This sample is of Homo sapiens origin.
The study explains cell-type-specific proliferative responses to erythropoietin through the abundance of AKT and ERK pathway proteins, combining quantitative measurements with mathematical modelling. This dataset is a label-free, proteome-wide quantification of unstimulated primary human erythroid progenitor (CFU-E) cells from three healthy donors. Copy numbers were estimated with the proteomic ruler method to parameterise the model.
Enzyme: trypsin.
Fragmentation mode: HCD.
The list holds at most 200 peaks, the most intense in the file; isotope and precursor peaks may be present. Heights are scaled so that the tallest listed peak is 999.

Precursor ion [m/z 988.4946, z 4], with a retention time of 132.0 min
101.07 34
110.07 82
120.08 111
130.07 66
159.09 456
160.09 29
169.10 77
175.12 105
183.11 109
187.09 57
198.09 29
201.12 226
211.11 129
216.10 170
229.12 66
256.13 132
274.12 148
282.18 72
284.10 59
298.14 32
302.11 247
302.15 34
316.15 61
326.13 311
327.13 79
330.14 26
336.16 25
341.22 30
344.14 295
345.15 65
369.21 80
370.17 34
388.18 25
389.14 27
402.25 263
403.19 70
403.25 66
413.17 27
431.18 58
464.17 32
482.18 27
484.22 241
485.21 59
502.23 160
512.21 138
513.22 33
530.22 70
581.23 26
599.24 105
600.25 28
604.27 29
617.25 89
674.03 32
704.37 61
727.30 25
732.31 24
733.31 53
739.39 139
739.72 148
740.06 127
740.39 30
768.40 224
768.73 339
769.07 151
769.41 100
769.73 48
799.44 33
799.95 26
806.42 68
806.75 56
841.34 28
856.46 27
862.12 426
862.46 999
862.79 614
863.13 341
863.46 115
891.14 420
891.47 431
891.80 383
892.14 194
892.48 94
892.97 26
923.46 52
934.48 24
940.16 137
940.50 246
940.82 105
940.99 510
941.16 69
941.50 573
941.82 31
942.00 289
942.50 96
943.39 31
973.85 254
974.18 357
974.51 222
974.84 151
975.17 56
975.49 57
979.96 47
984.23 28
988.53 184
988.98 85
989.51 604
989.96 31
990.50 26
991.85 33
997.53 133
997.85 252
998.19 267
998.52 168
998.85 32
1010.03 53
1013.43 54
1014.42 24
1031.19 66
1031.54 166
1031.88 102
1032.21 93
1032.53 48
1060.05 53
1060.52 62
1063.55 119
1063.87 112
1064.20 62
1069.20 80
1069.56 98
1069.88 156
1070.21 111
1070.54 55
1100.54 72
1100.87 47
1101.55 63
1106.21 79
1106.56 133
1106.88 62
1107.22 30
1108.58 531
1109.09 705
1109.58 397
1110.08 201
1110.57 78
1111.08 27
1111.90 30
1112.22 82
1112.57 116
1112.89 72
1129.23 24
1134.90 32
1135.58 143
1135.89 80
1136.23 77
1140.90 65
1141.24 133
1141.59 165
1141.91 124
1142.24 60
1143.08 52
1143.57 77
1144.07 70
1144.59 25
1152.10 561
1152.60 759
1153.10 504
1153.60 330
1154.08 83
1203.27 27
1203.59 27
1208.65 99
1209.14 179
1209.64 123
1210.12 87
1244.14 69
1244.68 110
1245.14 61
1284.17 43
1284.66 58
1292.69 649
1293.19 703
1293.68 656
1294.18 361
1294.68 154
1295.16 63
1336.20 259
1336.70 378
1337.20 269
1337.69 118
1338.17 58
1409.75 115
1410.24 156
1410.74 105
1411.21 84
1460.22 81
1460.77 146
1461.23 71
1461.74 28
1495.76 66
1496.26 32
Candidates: {"EVDWSQNTATFSPAISPTHPGEGLVLRPLC(cam)TADLNR picked at isotope +1": "90%"}
Elemental formula: C172H269N49O56S
Monoisotopic mass: 3948.9428 Da
Intensity explained: 71%
Bonds covered: 20 of 35
Protein: Glucosamine 6-phosphate N-acetyltransferase (GNPNAT1, Q96EK6)
Protein's organism: Homo sapiens
Neutral mass: 3949.949 Da (M+1 peak)
Assigned peaks: y24(3+) M+1 at 862.46, y21(2+) M+1 at 1152.60, y20(2+) M+1 at 1109.09, y24(2+) M+1 at 1293.19, y24(2+) M+2 at 1293.68, y24(2+) at 1292.69, y24(3+) M+2 at 862.79, y21(2+) at 1152.10, y20(2+) at 1108.58, y17(2+) at 940.99, y21(2+) M+2 at 1153.10, imm(W) at 159.09, y25(3+) M+1 at 891.47, y24(3+) at 862.12, y25(3+) at 891.14, y20(2+) M+2 at 1109.58, y25(3+) M+2 at 891.80, y25(2+) M+1 at 1336.70, y24(2+) M+3 at 1294.18, y27(3+) M+1 at 974.18, y24(3+) M+3 at 863.13, y21(3+) M+1 at 768.73, y21(2+) M+3 at 1153.60, b3-H2O at 326.13, b3 at 344.14, y25(2+) M+2 at 1337.20, y3 at 402.25, y25(2+) at 1336.20, y27(3+) at 973.85, internal DW at 302.11, y26(3+) M+1 at 940.50, a2 at 201.12, y21(3+) at 768.40, y27(3+) M+2 at 974.51, y20(2+) M+3 at 1110.08, y25(3+) M+3 at 892.14, y22(2+) M+1 at 1209.14, internal SQ at 216.10, a4 at 502.23, y26(2+) M+1 at 1410.24, y21(3+) M+2 at 769.07, y27(3+) M+3 at 974.84, internal WS at 274.12, y20(3+) M+1 at 739.72, y20(3+) at 739.39, b4-H2O at 512.21, y26(3+) at 940.16, y28(3+) at 997.53, y32(3+) M+1 at 1141.24, internal SPA at 256.13, b2-H2O at 211.11, y20(3+) M+2 at 740.06, y22(2+) M+2 at 1209.64, y25(2+) M+3 at 1337.69, y31(3+) M+2 at 1112.57, y26(2+) at 1409.75, imm(F) at 120.08, y26(2+) M+2 at 1410.74, b5-H2O at 599.24, y1 at 175.12, y21(3+) M+3 at 769.41, y22(2+) at 1208.65, b5 at 617.25, y31(3+) M+1 at 1112.22, imm(H) at 110.07, y30(3+) at 1069.20, internal SPAI at 369.21, y21-NH3(2+) at 1143.57, internal PA at 169.10, internal PAI at 282.18, y31(3+) M+3 at 1112.89, b4 at 530.22, y21-NH3(2+) M+1 at 1144.07, y23(2+) at 1244.14, b2 at 229.12, y29(3+) at 1031.19, y28(2+) at 1495.76, y3 M+1 at 403.25, y32(3+) at 1140.90, b3 M+1 at 345.15, a3 at 316.15, b9-H2O at 1013.43, y19(2+) at 1060.05, y21-H2O(2+) at 1143.08, y24-NH3(2+) at 1284.17, imm(Q) at 101.07, y14(2+) at 799.44, b4-H2O M+1 at 513.22, y28(2+) M+1 at 1496.26, b8-NH3 at 943.39, y31(3+) at 1111.90, y20(3+) M+3 at 740.39, imm(W) M+1 at 160.09, internal SQ-H2O at 198.09, b5-H2O M+1 at 600.25, b7-H2O at 841.34, internal DWS at 389.14, internal SQN at 330.14, y14(2+) M+1 at 799.95, internal TFS at 336.16, internal NTAT at 388.18, b6-H2O at 727.30, b9-H2O M+1 at 1014.42